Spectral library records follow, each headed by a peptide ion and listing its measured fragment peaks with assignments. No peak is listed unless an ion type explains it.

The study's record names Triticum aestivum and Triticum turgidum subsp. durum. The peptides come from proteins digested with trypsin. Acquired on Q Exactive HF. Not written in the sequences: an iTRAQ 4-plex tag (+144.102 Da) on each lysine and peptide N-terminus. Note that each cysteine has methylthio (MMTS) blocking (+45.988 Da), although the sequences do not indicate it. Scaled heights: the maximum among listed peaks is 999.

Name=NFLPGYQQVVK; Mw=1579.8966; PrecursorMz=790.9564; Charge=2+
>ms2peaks
101.070 = 96 "Q immonium"
136.074 = 88 "Y immonium"
145.109 = 315 "intact tag"
257.124 = 83 "internal-QQ"
259.150 = 365 "b1"
291.213 = 358 "y1"
378.222 = 135 "a2"
390.281 = 196 "y2"
406.219 = 442 "b2"
489.348 = 89 "y3"
491.308 = 277 "a3"
519.301 = 432 "b3"
673.331 = 140 "internal-PGYQQV"
1062.604 = 999 "y8"
Estimated probability: 0.99

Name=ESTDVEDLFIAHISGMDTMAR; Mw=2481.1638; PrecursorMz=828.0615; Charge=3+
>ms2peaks
110.071 = 427 "H immonium"
120.081 = 261 "F immonium"
145.110 = 62 "intact tag"
175.119 = 85 "y1"
181.108 = 34 "internal-AH-CO"
209.103 = 88 "internal-AH"
223.155 = 99 "internal-HI-CO"
229.128 = 25 "y2-NH3"
245.076 = 34 "internal-ED"
246.156 = 59 "y2"
251.149 = 56 "internal-HI"
274.152 = 71 "b1"
322.185 = 45 "internal-IAH"
462.229 = 29 "b3"
478.243 = 296 "y4"
576.246 = 24 "y5-NH3"
577.257 = 331 "b4"
593.263 = 26 "y5"
676.326 = 213 "b5"
724.312 = 29 "y6"
781.329 = 156 "y7"
781.897 = 26 "y14^2+"
805.367 = 157 "b6"
822.390 = 27 "precursor-NH3^3+"
850.351 = 25 "y8-H2O"
868.361 = 940 "y8"
902.385 = 36 "b7-H2O"
920.393 = 979 "b7"
981.444 = 641 "y9"
1005.480 = 35 "a8"
1015.461 = 28 "b8-H2O"
1033.476 = 649 "b8"
1101.470 = 26 "y10-NH3"
1118.503 = 585 "y10"
1152.556 = 27 "a9"
1180.546 = 479 "b9"
1189.541 = 462 "y11"
1302.633 = 142 "y12"
1364.663 = 95 "b11"
1449.694 = 32 "y13"
1501.722 = 121 "b12"
1614.812 = 61 "b13"
2482.159 = 999 "precursor"
Estimated probability: 0.99

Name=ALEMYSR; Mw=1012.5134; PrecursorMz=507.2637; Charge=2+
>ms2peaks
112.087 = 54 "R-NH3 immonium"
136.076 = 114 "Y immonium"
145.109 = 225 "intact tag"
158.093 = 39 "y1-NH3"
175.119 = 188 "y1"
188.152 = 70 "a1"
216.147 = 100 "b1"
245.125 = 47 "y2-NH3"
262.151 = 67 "y2"
425.212 = 59 "y3"
556.256 = 104 "y4"
589.312 = 63 "b4"
685.293 = 76 "y5"
798.380 = 295 "y6"
1013.518 = 999 "precursor"
Estimated probability: 0.99

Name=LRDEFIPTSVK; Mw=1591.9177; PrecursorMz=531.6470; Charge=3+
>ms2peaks
120.080 = 92 "F immonium"
145.109 = 177 "intact tag"
171.112 = 105 "internal-PT-CO"
181.096 = 40 "internal-PT-H2O"
199.105 = 50 "internal-PT"
258.192 = 46 "b1"
265.163 = 155 "b3^2+"
291.214 = 413 "y1"
338.209 = 94 "y5^2+"
390.282 = 118 "y2"
459.759 = 75 "b6^2+"
477.313 = 343 "y3"
529.316 = 67 "b3"
578.360 = 314 "y4"
658.361 = 560 "b4"
675.414 = 635 "y5"
777.434 = 427 "a5"
805.430 = 999 "b5"
Estimated probability: 0.99